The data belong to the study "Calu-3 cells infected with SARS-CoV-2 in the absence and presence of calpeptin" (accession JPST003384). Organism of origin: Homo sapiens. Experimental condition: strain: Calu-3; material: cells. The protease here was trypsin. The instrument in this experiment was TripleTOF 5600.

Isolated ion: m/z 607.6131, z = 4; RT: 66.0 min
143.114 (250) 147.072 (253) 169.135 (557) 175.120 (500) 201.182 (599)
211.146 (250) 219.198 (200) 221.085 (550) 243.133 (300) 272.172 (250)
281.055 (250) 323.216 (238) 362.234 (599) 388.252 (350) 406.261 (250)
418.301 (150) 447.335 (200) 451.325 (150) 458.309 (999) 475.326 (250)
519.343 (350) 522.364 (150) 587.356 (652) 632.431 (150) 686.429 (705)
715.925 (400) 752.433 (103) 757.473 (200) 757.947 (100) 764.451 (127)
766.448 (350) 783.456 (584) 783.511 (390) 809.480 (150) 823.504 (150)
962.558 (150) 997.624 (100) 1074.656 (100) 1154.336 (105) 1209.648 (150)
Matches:
1. (itraq8)-GIFEALRPLETLPVEGLIR 0.90
PTMs: an iTRAQ 8-plex tag on the N-terminus; Bond coverage: 8 of 18; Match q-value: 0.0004; Protein: Cytoplasmic dynein 1 heavy chain 1 (DYNC1H1, Q14204); Organism: Homo sapiens; Order taken from the database: F3-E10, L12-P13, G16-I18
Fragment annotation: y4 (458.31); y6 (686.43); y5 (587.36); b1 (362.23); y1 (175.12); b10(2+) (715.93); b11(2+) (766.45); b2 (475.33); a2 (447.34); b11-NH3(2+) (757.95); y9 (997.62); b7-NH3 (1074.66)